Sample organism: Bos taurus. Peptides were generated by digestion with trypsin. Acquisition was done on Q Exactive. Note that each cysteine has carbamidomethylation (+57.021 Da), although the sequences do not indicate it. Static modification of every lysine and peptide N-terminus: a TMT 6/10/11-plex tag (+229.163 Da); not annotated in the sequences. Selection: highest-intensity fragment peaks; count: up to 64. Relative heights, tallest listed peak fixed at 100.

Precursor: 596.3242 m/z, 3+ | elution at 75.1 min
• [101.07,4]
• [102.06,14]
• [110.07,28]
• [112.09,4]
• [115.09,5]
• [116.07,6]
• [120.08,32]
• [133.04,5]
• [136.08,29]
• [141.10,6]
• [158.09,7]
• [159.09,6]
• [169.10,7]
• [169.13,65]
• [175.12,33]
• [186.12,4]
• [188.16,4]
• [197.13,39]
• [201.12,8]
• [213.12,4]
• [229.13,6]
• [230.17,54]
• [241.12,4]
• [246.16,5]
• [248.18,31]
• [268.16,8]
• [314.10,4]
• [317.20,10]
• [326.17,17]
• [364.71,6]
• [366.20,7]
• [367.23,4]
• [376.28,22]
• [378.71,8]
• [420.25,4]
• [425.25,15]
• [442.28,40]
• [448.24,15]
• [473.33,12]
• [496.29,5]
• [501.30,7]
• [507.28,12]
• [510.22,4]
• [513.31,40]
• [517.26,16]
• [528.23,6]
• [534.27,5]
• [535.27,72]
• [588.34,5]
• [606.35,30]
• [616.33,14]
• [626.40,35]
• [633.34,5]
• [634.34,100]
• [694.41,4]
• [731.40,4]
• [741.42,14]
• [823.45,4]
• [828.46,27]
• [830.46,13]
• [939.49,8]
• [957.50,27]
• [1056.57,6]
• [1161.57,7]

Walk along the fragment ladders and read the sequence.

From precursor m/z 596.3242 and charge 3+, the neutral mass comes to 1785.951 Da.

In the y series, reading runs from the C-terminus and begins at water plus a proton (19.018):
y1 175.12: +156.10 = R
y2 246.16: +71.04 = A
y4 442.28: +196.12 = a gap that could be P + V
y5 513.31: +71.03 = A
y6 626.40: +113.09 = L/I
y7 741.42: +115.02 = D
y8 828.46: +87.04 = S
y9 957.50: +129.04 = E
y10 1056.57: +99.07 = V
Beyond the last y ion, up to the whole peptide (MH+): 730.39 = a stretch that the mass alone does not identify

b series, N-terminal residue first, counted from a proton (1.007):
b1 317.20: +316.19 = S with the terminal +229.16
b2 448.24: +131.04 = M
b3 535.27: +87.03 = S
b4 634.34: +99.07 = V
b5 731.40: +97.06 = P
b6 830.46: +99.06 = V
b 1161.57: +331.11 = a stretch that the mass alone does not identify

So far the sequence reads SMSVPVESDLA[196.12]AR, with masses in place of the unread parts. Mass does not tell L from I, so L stands for either.

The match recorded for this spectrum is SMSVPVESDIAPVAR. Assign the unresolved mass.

PV accounts for the 196.12 gap (calc. 196.121).
Its calculated mass is 1785.950 Da, and the precursor gives 1785.951.

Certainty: 99%
Labelled peaks:
ion	m/z
y1	175.12
y2	246.16
y4	442.28
y5	513.31
y6	626.40
y7	741.42
y8	828.46
y9	957.50
y10	1056.57
b1	317.20
b2	448.24
b3	535.27
b4	634.34
b5	731.40
b6	830.46
b9	1161.57
y1-17	158.09
y2-17	229.13
y4-17	425.25
y5-17	496.29
y9-18	939.49
b3-18	517.26
b4-18	616.33
a2	420.25
a3	507.28
a4	606.35
int. AP-28	141.10
int. AP	169.10
int. VP-28	169.13
int. VP	197.13
int. APV	268.16
int. PVE	326.17
int. PVESD	528.23
E immonium	102.06
R-17 immonium	112.09
intact tag	230.17